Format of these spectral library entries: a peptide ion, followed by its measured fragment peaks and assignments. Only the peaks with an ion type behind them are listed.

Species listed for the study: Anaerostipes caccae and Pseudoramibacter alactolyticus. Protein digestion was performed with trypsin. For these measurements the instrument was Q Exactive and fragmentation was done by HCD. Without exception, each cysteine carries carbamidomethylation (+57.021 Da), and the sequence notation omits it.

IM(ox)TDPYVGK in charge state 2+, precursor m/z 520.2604
[72.081, 122] [imm. V] [74.061, 46] [imm. T] [84.081, 126] [imm. K-NH3] [86.097, 999] [imm. L/I]
[88.040, 18] [imm. D] [101.108, 14] [imm. K] [104.053, 76] [imm. M] [129.102, 136] [y_1-H2O]
[130.086, 48] [y_1-NH3] [136.076, 62] [imm. Y] [147.112, 107] [y_1] [186.124, 33] [y_2-H2O]
[189.087, 14] [internal TD-CO] [197.129, 27] [b_2-CH4SO] [199.071, 21] [internal TD-H2O] [204.134, 145] [y_2]
[217.082, 17] [internal TD] [261.125, 126] [b_2] [303.203, 120] [y_3] [314.135, 22] [internal TDP]
[360.191, 39] [internal PYV] [466.264, 24] [y_4] [477.196, 36] [b_4] [488.260, 15] [precursor-CH4SO^2+]
[563.319, 177] [y_5] [678.343, 17] [y_6] [779.392, 70] [y_7] [862.428, 24] [y_8-CH4SO]
[926.430, 62] [y_8]
Probability: 99%

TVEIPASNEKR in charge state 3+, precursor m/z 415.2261
[86.097, 217] [imm. L/I] [87.056, 14] [imm. N] [102.055, 41] [imm. E] [112.087, 14] [imm. R-NH3]
[141.102, 131] [internal PA-CO] [158.093, 14] [y_1-NH3] [169.097, 97] [internal PA] [173.128, 999] [a_2]
[175.119, 110] [y_1] [183.113, 12] [b_2-H2O] [183.149, 12] [internal IP-CO] [201.123, 213] [b_2]
[211.144, 10] [internal IP] [215.139, 339] [internal EI-CO] [225.123, 14] [internal EI-H2O] [229.118, 59] [internal VE]
[243.134, 33] [internal EI] [256.129, 21] [internal PAS] [303.214, 81] [y_2] [317.169, 17] [y_5^2+]
[330.166, 43] [b_3] [352.688, 41] [y_6^2+] [392.208, 38] [y_7-H2O^2+] [392.704, 28] [y_7-NH3^2+]
[401.214, 493] [y_7^2+] [409.218, 12] [precursor-H2O^3+] [432.254, 12] [y_3] [457.756, 15] [y_8^2+]
[499.211, 22] [internal PASNE] [513.270, 14] [y_9-H2O^2+] [546.300, 35] [y_4] [616.301, 20] [y_5-NH3]
[627.306, 12] [internal PASNEK] [633.331, 211] [y_5] [686.355, 14] [y_6-H2O] [687.341, 15] [y_6-NH3]
[704.369, 214] [y_6] [784.391, 23] [y_7-NH3] [801.421, 411] [y_7]
Probability: 99%

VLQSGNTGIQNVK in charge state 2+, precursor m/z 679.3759
[101.071, 734] [imm. Q] [129.102, 366] [y_1-H2O] [130.086, 131] [y_1-NH3] [147.113, 396] [y_1]
[185.165, 999] [a_2] [188.103, 105] [internal QS-CO] [213.160, 450] [b_2] [216.098, 185] [internal QS]
[242.150, 150] [internal LQ] [246.181, 80] [y_2] [329.180, 77] [internal LQS] [341.217, 175] [b_3]
[360.223, 290] [y_3] [471.253, 152] [y_4-NH3] [488.280, 281] [y_4] [564.294, 410] [y_11-H2O^2+]
[658.385, 433] [y_6] [759.431, 353] [y_7] [913.482, 80] [y_9-NH3] [930.503, 327] [y_9]
[999.505, 135] [y_10-H2O] [1000.495, 106] [y_10-NH3] [1017.530, 933] [y_10] [1145.575, 196] [y_11]
Probability: 99%

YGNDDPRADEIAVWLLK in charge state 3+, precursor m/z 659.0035
[136.076, 999] [imm. Y] [147.113, 151] [y_1] [159.091, 366] [imm. W] [171.112, 23] [internal AV]
[172.071, 27] [internal GN] [193.097, 115] [a_2] [199.180, 91] [internal LL-CO] [221.092, 146] [b_2]
[227.175, 67] [internal LL] [230.077, 34] [internal ND] [242.185, 34] [y_2-H2O] [260.197, 195] [y_2]
[272.174, 31] [internal WL-CO] [286.154, 21] [internal VW] [287.099, 21] [internal GND] [300.170, 37] [internal WL]
[335.134, 48] [b_3] [345.102, 36] [internal NDD] [357.190, 32] [internal AVW] [373.280, 110] [y_3]
[399.240, 26] [internal VWL] [402.126, 42] [internal GNDD] [413.254, 22] [internal WLL] [440.223, 85] [internal DPRA]
[450.163, 35] [b_4] [470.278, 25] [internal IAVW] [548.164, 34] [b_5-NH3] [559.362, 145] [y_4]
[565.188, 101] [b_5] [682.355, 36] [internal PRADEI] [697.396, 38] [y_12-NH3^2+] [705.909, 984] [y_12^2+]
[729.466, 128] [y_6] [820.936, 34] [y_14^2+] [877.959, 150] [y_15^2+] [897.959, 39] [y_16-NH3^2+]
[898.454, 49] [y_16-NH3^2+ iso1] [906.468, 305] [y_16^2+] [971.591, 22] [y_8] [1116.428, 39] [b_10-NH3]
[1133.440, 61] [b_10] [1157.659, 28] [y_10] [1416.624, 35] [b_13]
Probability: 99%

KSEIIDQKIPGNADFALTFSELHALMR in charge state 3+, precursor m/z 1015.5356
[227.175, 89] [internal II] [269.124, 150] [internal PGN] [419.243, 113] [y_3] [455.190, 258] [internal PGNAD]
[458.262, 139] [b_4] [490.279, 294] [y_4] [571.350, 162] [b_5] [627.338, 313] [y_5]
[686.373, 329] [b_6] [740.426, 228] [y_6] [814.424, 127] [b_7] [942.517, 260] [b_8]
[956.499, 530] [y_8] [995.499, 327] [y_18^2+] [1037.591, 226] [b_9-H2O] [1055.612, 614] [b_9]
[1103.566, 619] [y_9] [1204.614, 999] [y_10] [1317.705, 596] [y_11] [1388.737, 465] [y_12]
[1535.794, 252] [y_13] [1989.967, 345] [y_18]
Probability: 99%